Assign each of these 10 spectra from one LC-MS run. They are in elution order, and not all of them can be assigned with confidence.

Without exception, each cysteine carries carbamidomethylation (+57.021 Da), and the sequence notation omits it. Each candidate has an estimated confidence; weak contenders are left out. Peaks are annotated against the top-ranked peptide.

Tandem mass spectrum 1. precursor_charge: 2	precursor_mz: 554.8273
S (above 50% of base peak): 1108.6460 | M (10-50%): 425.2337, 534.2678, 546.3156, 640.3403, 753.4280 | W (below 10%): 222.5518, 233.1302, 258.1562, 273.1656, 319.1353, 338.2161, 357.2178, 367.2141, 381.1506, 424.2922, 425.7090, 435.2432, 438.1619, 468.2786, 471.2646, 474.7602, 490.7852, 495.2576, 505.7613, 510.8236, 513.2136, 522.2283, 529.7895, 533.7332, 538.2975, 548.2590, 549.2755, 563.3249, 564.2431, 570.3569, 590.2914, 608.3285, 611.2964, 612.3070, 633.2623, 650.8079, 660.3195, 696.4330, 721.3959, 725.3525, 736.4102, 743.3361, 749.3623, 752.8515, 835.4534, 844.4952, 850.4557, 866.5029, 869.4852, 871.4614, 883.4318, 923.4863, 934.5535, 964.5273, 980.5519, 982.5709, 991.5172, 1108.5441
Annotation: b3-H2O (338.22), y3-NH3 (357.22), int. EHN (381.15), b7 2+ (425.23), y8 2+ (490.79), prec-NH3 2+ (546.32), y5 (640.34), y6-NH3 (736.41), y6 (753.43), y7 (866.50), y8 (980.55), prec (1108.65)
Hits:
  KNLIEHNLK [99%]
Neutral mass: 1107.640 Da

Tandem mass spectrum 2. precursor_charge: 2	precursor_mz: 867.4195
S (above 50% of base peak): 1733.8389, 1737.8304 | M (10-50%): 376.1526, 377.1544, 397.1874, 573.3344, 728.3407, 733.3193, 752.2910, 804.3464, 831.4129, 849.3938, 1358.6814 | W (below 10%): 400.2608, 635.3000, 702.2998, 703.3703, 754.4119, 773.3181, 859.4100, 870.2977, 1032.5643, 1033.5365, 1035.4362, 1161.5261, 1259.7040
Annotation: b3 (376.15), y5 (573.33), b7-NH3 (773.32), y7 (831.41), b10 (1161.53), y12 (1358.68), prec (1733.84)
Hits:
  M[+15.9949]EVVNNSIEEQANLK [60%]
Neutral mass: 1732.824 Da

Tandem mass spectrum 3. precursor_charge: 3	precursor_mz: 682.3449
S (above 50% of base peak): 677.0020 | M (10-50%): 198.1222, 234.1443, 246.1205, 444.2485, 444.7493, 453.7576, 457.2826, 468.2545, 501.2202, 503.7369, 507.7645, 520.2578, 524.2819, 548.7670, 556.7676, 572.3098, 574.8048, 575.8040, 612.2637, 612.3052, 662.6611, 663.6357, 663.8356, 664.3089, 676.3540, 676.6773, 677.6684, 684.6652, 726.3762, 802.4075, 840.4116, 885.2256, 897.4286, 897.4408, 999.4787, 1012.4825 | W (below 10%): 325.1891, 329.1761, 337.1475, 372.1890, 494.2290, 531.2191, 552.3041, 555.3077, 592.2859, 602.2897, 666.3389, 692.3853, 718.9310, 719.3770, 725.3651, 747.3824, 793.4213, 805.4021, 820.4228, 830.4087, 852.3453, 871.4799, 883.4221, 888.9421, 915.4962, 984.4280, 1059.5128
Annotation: y2 (234.14), int. KQD (372.19), b4 (457.28), b9 2+ (524.28), y10 2+ (556.77), b5 (572.31), b10 2+ (574.80), y5 (612.31), y12 2+ (663.84), prec-H2O 3+ (676.35), prec-NH3 3+ (676.68), b6 (719.38), b7-H2O (802.41), b7 (820.42), y7 (840.41), y8 (897.43), b16-H2O 2+ (897.44), b8-H2O (915.50)
Hits:
  TVKQDFTINTGDIQSYSK [99%]
Neutral mass: 2044.013 Da

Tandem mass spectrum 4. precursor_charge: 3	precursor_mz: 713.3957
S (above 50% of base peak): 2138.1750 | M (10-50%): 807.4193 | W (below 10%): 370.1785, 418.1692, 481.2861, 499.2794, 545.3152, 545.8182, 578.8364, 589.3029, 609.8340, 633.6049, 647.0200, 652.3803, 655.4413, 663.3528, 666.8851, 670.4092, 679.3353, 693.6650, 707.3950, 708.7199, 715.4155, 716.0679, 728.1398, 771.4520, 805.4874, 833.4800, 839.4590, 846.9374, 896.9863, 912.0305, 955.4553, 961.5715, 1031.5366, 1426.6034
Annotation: b8 2+ (481.29), b9 2+ (545.32), b9 2+ iso1 (545.82), y10 2+ (589.30), b10 2+ (609.83), b6 (670.41), prec-H2O 3+ (707.40), b13 2+ (771.45), y7 (807.42), b7 (833.48), y14-NH3 2+ (839.46), y15 2+ (912.03), b8 (961.57), y9-H2O (1031.54)
Hits:
  LSDKLIYKQELPLETGYK [90%]
Protein: TonB-linked outer membrane protein, SusC/RagA family (SAMN05444388_10710, A0A1M5QGJ0)
Location: 733-750
Protein's organism: Flavobacterium johnsoniae
Neutral mass: 2137.165 Da

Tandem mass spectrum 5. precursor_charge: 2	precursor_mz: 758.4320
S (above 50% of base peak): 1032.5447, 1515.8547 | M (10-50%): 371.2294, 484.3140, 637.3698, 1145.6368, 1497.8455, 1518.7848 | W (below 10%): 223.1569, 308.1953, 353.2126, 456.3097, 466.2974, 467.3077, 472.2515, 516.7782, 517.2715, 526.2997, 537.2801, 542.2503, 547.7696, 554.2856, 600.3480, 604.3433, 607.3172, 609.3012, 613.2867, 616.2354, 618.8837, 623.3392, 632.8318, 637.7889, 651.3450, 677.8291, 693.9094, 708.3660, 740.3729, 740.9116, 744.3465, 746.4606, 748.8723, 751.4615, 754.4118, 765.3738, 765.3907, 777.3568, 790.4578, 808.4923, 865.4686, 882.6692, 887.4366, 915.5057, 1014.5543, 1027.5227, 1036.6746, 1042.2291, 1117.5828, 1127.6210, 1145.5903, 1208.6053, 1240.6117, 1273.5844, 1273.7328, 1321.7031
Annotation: b3-H2O (353.21), b3 (371.23), b4-H2O (466.30), b4 (484.31), y12 2+ (516.78), y7 (607.32), y14 2+ (637.37), y15 2+ (693.91), y8 (708.37), b7 (751.46), y9 (765.39), b8 (808.49), y12-H2O (1014.55), y12 (1032.54), y13-H2O (1127.62), y13 (1145.64), y14 (1273.73), prec (1515.85)
Hits:
  EIKLPAVGTAGGFGAK [90%]
Protein: prolyl oligopeptidase (SAMN05444388_101632, A0A1M5GZK3)
Location: 372-387
Protein's organism: Flavobacterium johnsoniae
Neutral mass: 1514.849 Da

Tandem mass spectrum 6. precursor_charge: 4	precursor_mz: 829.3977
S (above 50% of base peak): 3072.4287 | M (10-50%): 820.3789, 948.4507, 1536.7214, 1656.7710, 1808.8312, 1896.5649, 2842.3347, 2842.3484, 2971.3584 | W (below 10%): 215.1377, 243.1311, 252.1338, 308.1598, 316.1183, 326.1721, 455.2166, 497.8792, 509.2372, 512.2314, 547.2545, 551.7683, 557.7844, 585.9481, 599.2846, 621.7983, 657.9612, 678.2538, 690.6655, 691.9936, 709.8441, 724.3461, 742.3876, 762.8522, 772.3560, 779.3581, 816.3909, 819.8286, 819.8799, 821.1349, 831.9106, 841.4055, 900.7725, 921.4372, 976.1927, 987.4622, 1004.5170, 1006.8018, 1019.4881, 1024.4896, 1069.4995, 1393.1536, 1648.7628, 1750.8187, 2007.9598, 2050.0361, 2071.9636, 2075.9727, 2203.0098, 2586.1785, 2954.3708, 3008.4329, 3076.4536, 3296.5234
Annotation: a2 (215.14), b2 (243.13), b3-H2O (326.17), b4-H2O (455.22), b5-H2O (512.23), y5 (599.28), b11 2+ (621.80), y14 2+ (762.85), y15 2+ (819.88), b19-H2O 2+ (1024.49), y25 2+ (1393.15), y28 2+ (1536.72), y17 (1808.83), b24-NH3 (2586.18), y26 (2842.33), y27-NH3 (2954.37), y27 (2971.36), y28 (3072.43)
Hits:
  EITEGSIFHVETYGLNAM[+15.9949]GSHANQLSAHER [90%]
Neutral mass: 3313.562 Da

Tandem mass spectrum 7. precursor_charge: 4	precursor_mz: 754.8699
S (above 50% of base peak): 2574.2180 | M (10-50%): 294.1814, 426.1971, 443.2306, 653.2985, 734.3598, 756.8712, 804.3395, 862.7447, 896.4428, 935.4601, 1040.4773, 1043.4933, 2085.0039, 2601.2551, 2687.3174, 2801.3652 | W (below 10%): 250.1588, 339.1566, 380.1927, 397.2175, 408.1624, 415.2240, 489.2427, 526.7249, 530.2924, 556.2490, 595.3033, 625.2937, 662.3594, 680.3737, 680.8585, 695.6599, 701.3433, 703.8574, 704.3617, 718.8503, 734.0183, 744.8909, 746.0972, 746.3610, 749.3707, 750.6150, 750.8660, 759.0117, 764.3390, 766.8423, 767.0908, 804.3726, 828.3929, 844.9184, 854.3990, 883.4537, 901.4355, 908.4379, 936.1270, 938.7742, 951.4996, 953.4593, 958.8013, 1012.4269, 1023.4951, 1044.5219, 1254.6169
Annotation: y2 (294.18), b5-NH3 (426.20), b5 (443.23), y5-H2O (625.29), y11 2+ (653.30), y25 4+ (718.85), y19 3+ (734.02), b21 3+ (749.37), prec-NH3 4+ (750.62), prec-NH3 4+ iso1 (750.87), y23 3+ (896.44), b25 3+ (908.44), y9 (1040.48), b12-NH3 (1254.62), y18 (2085.00), y22 (2574.22), y23 (2687.32), y24 (2801.37)
Hits:
  GSANIFNLDPNKLTPEHQGDPQFSDFK [90%]
Protein: Type IX secretion system membrane protein PorP/SprF (Fjoh_3951, A5FCV6)
Location: 118-144
Protein's organism: Flavobacterium johnsoniae
Neutral mass: 3015.450 Da

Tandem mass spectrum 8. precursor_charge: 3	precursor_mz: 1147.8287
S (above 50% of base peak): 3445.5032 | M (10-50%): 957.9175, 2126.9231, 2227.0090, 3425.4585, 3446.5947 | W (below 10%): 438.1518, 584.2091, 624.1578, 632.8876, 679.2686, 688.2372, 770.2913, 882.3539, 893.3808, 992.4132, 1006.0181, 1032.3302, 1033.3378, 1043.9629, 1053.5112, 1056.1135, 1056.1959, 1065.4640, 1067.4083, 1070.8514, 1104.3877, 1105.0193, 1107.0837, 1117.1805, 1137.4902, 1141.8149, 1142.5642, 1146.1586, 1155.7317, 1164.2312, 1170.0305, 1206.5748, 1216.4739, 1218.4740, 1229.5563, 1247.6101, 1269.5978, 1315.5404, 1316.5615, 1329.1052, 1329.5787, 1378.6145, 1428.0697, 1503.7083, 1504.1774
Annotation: y16 2+ (957.92), y9 (1053.51), prec-H2O 3+ (1141.81), y20 2+ (1170.03), b10 (1216.47), y11-H2O (1229.56), b11 (1315.54), y18 (2126.92)
Hits:
  EFCYSTDEALVPDPCSHWGHYADDLSLEK [60%]
Neutral mass: 3440.464 Da

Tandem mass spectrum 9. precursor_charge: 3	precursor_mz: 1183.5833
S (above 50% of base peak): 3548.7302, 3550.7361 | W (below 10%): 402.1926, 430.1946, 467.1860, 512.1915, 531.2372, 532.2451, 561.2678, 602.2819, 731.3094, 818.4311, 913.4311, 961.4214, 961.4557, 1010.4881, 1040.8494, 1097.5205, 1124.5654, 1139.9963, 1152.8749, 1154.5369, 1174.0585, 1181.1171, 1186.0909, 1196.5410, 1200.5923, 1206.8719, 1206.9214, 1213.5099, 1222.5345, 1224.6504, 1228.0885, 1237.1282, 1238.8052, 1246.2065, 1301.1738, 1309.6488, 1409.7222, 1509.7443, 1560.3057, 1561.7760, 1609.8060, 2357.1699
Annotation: b4 (430.19), b5 (531.24), b6 (602.28), b7 (731.31), y15 2+ (818.43), b9-H2O (913.43), y24 2+ (1309.65), y26 2+ (1409.72), y28 2+ (1509.74), y29 2+ (1560.31), y30 2+ (1609.81), y22 (2357.17), prec (3548.73)
Hits:
  TNDVTAESLFNTEAYVASPSTTYGGNEELVLKK [90%]
Protein: GldJ (gldJ, Q8KRM8)
Location: 200-232
Protein's organism: Flavobacterium johnsoniae
Neutral mass: 3547.728 Da

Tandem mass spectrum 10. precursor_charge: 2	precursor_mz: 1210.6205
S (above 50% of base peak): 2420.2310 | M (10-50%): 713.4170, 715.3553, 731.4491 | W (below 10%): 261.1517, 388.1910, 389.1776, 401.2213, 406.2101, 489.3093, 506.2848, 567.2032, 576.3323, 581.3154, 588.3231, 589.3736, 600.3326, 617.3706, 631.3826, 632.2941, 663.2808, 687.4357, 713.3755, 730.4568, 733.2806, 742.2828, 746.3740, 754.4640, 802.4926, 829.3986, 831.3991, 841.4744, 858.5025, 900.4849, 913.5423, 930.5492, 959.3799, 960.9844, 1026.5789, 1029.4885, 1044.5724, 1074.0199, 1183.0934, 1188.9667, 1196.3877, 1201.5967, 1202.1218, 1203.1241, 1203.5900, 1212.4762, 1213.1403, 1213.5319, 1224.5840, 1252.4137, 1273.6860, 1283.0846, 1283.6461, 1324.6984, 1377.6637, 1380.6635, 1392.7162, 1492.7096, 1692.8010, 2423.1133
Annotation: y2 (261.15), b3-NH3 (388.19), b5-NH3 (600.33), b5 (617.37), b6-NH3 (713.42), y6 (715.36), b6 (730.46), y7 (829.40), b7-NH3 (841.47), b7 (858.50), b9-H2O (1026.58), b9 (1044.57), prec-H2O 2+ (1201.60), prec-NH3 2+ (1202.12), prec (2420.23)
Hits:
  QYIVLLQADPSYTVNPEDINK [90%]
Protein: Hydrophobic/amphiphilic exporter-1, HAE1 family (SAMN05444388_108100, A0A1M5RCR7)
Location: 763-783
Protein's organism: Flavobacterium johnsoniae
Neutral mass: 2419.226 Da

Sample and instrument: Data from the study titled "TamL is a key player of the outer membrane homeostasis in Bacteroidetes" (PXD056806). The material is from Flavobacterium johnsoniae. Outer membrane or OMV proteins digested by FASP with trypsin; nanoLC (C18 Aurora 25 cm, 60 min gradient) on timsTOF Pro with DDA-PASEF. Experimental condition: medium: CYE medium. The enzyme used for digestion was trypsin. Analysis was carried out on timsTOF Pro.